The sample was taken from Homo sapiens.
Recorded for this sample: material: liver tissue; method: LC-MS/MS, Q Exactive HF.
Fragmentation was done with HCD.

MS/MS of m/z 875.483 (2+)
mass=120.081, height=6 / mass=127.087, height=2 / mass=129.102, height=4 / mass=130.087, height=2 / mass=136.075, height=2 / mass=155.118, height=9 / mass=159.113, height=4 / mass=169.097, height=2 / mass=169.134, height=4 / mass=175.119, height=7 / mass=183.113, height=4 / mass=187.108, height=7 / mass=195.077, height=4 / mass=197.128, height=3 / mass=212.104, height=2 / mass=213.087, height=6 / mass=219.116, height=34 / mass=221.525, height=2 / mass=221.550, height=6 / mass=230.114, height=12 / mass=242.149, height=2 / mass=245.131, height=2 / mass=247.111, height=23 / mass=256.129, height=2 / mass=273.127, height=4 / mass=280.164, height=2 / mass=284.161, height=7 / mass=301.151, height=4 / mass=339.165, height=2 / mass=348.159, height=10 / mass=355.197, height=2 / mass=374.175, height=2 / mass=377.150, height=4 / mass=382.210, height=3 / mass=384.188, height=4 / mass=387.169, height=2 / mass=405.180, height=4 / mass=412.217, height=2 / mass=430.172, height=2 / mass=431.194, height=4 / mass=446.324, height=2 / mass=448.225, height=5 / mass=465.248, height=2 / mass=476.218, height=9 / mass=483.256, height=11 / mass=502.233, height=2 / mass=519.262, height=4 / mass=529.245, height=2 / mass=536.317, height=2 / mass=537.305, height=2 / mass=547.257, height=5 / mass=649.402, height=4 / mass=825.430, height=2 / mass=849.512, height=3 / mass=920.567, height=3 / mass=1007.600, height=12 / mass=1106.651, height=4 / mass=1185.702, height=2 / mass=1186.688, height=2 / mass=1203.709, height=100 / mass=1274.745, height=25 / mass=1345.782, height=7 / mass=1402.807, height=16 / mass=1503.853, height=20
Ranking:
1. M(+15.99)VTGAAPVSATVLTFLR (0.99)
PTMs: oxidation on M1
Molecular formula: C78H132N20O23S
Bonds covered: 10 of 16
Measured neutral mass: 1748.951 Da
Residues whose order the peaks leave open: M1-V2, V8-A10, T11-V12, T14-L16
Ion assignments:
mass=120.081, height=6 = imm(F) / mass=127.087, height=2 = unknown / mass=129.102, height=4 = unknown / mass=130.087, height=2 = unknown / mass=136.075, height=2 = unknown / mass=155.118, height=9 = unknown / mass=159.113, height=4 = VS-CO internal / mass=169.097, height=2 = AP internal / mass=169.134, height=4 = PV-CO internal / mass=175.119, height=7 = y1 / mass=183.113, height=4 = b2-CH4SO / mass=187.108, height=7 = VS internal / mass=195.077, height=4 = unknown / mass=197.128, height=3 = PV internal / mass=212.104, height=2 = TGA-H2O internal / mass=213.087, height=6 = unknown / mass=219.116, height=34 = a2 / mass=221.525, height=2 = unknown / mass=221.550, height=6 = unknown / mass=230.114, height=12 = TGA internal / mass=242.149, height=2 = unknown / mass=245.131, height=2 = unknown / mass=247.111, height=23 = b2 / mass=256.129, height=2 = unknown / mass=273.127, height=4 = unknown / mass=280.164, height=2 = unknown / mass=284.161, height=7 = b3-CH4SO / mass=301.151, height=4 = TGAA internal / mass=339.165, height=2 = unknown / mass=348.159, height=10 = b3 / mass=355.197, height=2 = APVS internal / mass=374.175, height=2 = unknown / mass=377.150, height=4 = unknown / mass=382.210, height=3 = unknown / mass=384.188, height=4 = unknown / mass=387.169, height=2 = b4-H2O / mass=405.180, height=4 = b4 / mass=412.217, height=2 = b5-CH4SO / mass=430.172, height=2 = unknown / mass=431.194, height=4 = unknown / mass=446.324, height=2 = unknown / mass=448.225, height=5 = a5 / mass=465.248, height=2 = unknown / mass=476.218, height=9 = b5 / mass=483.256, height=11 = b6-CH4SO / mass=502.233, height=2 = unknown / mass=519.262, height=4 = a6 / mass=529.245, height=2 = b6-H2O / mass=536.317, height=2 = y4 / mass=537.305, height=2 = unknown / mass=547.257, height=5 = b6 / mass=649.402, height=4 = y5 / mass=825.430, height=2 = unknown / mass=849.512, height=3 = y7 / mass=920.567, height=3 = unknown / mass=1007.600, height=12 = unknown / mass=1106.651, height=4 = y10 / mass=1185.702, height=2 = y11-H2O / mass=1186.688, height=2 = y11-NH3 / mass=1203.709, height=100 = y11 / mass=1274.745, height=25 = y12 / mass=1345.782, height=7 = y13 / mass=1402.807, height=16 = y14 / mass=1503.853, height=20 = y15